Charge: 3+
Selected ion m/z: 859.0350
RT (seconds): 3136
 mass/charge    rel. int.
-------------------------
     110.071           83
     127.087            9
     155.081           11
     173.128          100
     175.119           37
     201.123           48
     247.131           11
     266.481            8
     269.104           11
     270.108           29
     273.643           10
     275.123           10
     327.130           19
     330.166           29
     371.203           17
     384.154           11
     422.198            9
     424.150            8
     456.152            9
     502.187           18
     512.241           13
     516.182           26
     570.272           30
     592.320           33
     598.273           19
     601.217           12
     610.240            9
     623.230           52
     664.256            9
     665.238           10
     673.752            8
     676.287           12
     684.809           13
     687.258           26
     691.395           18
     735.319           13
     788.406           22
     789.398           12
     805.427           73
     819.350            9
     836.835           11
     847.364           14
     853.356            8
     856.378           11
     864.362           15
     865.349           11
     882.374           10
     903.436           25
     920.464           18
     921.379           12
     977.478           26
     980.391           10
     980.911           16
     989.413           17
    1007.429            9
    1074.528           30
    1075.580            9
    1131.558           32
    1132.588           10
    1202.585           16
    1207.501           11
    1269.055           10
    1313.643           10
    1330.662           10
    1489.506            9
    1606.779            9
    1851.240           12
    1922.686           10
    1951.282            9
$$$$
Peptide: TVEMHHEEVDQAGPGDNVGFNVR with a calcium ion in place of two protons (+37.947 Da); the site is not settled
Probability: 0.90
Explained peaks:
* 110.071 = imm H
* 127.087 = int GP-28
* 155.081 = int GP
* 173.128 = a2
* 175.119 = y1
* 201.123 = b2
* 247.131 = int HH-28
* 270.108 = int PGD
* 275.123 = int HH
* 327.130 = int GPGD
* 330.166 = b3
* 371.203 = y3-17
* 384.154 = int PGDN
* 516.182 = b8^2+
* 570.272 = a5
* 592.320 = y5
* 598.273 = b5
* 623.230 = b10^2+
* 687.258 = b11^2+
* 691.395 = y6
* 735.319 = b6
* 788.406 = y7-17
* 805.427 = y7
* 847.364 = y16-18^2+
* 853.356 = p-17^3+
* 856.378 = y16^2+
* 864.362 = b7
* 903.436 = y8-17
* 920.464 = y8
* 977.478 = y9
* 980.911 = y18-17^2+
* 989.413 = y18^2+
* 1074.528 = y10
* 1131.558 = y11
* 1202.585 = y12
* 1313.643 = y13-17
* 1330.662 = y13

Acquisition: Sample species: Haloferax volcanii. The study maps the protein-protein interaction network of archaeal translation initiation factors and RNA polymerase subunits in Haloferax volcanii. N-terminally His6-tagged baits were overproduced in deletion or wild-type strains, affinity isolated under high salt, and co-isolated proteins identified by LC-MS/MS, with DHFR-overproducing and empty-vector strains as negative controls, in three biological replicates. Digestion enzyme: trypsin. MS instrument: LTQ Orbitrap Velos | fragmentation: HCD.